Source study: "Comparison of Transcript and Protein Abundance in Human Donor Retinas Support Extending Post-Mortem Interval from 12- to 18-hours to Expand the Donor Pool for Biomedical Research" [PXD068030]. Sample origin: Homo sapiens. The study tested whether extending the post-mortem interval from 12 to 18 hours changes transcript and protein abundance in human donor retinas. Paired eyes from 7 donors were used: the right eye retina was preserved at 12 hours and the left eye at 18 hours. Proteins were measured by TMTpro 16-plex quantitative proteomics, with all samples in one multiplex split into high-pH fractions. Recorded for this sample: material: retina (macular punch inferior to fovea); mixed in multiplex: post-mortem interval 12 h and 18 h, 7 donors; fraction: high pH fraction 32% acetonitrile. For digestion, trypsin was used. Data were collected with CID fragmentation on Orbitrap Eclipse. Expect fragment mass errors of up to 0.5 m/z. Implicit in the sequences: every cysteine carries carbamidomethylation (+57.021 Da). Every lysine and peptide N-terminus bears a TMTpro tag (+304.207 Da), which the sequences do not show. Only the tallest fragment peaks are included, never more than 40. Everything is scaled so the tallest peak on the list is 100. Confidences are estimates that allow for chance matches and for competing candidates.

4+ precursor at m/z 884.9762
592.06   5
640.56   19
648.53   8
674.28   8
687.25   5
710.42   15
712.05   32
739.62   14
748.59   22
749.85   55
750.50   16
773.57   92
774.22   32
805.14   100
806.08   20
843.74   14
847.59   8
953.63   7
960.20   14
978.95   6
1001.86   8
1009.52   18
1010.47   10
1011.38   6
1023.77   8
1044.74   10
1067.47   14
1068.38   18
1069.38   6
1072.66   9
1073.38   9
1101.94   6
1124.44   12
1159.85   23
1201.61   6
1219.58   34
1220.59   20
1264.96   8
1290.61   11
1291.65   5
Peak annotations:
y10	1009.52
y12	1219.58
y13	1290.61
b8++	592.06
b9++	648.53
b11++	748.59
b12++	805.14
b15++	960.20
b19++	1124.44
b20++	1159.85
b22++	1264.96
y12-H2O	1201.61
b6-NH3	953.63
b7 or b18++	1067.47
y12 13C	1220.59
y13 13C	1291.65
Putative peptide: SHIQSLPDLSLLPNVTGGLAPLPSAGDLFSTD (90%)
Molecular formula: C152[13C]7H255N37[15N]2O51
Monoisotopic mass: 3535.8735 Da
Mass error: +0.6 ppm
Intensity explained: 42%
Neutral mass: 3535.876 Da